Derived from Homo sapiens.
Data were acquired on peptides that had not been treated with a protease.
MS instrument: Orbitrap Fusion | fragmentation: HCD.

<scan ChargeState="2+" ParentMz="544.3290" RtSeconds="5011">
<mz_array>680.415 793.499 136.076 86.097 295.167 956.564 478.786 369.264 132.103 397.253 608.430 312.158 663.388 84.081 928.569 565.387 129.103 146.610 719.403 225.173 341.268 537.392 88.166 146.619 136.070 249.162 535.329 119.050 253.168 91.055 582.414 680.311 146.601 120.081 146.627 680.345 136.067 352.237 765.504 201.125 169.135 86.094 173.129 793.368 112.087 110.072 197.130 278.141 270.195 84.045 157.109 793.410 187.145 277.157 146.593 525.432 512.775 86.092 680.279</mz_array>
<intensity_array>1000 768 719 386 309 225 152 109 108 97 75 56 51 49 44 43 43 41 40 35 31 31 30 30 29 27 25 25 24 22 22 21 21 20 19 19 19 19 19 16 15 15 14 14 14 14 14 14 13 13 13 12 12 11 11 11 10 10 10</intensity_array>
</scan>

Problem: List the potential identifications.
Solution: RIVPVDIYI (99%)

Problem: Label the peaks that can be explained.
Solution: 86.097 is immonium L/I, 112.087 is immonium R-NH3, 132.103 is y1, 136.076 is immonium Y, 169.135 is internal VP-CO, 197.130 is internal VP, 253.168 is b2-NH3, 270.195 is b2, 277.157 is y2-H2O, 295.167 is y2, 312.158 is internal PVD, 341.268 is a3, 352.237 is b3-NH3, 369.264 is b3, 397.253 is b7++, 478.786 is b8++, 535.329 is parent-H2O++, 537.392 is a5, 565.387 is b5, 663.388 is b6-NH3, 680.415 is b6, 719.403 is y6, 765.504 is a7, 793.499 is b7, 928.569 is a8, 956.564 is b8

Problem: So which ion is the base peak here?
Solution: m/z 680.415 is identified as b6, representing the first 6 residues (RIVPVD), charge 1+.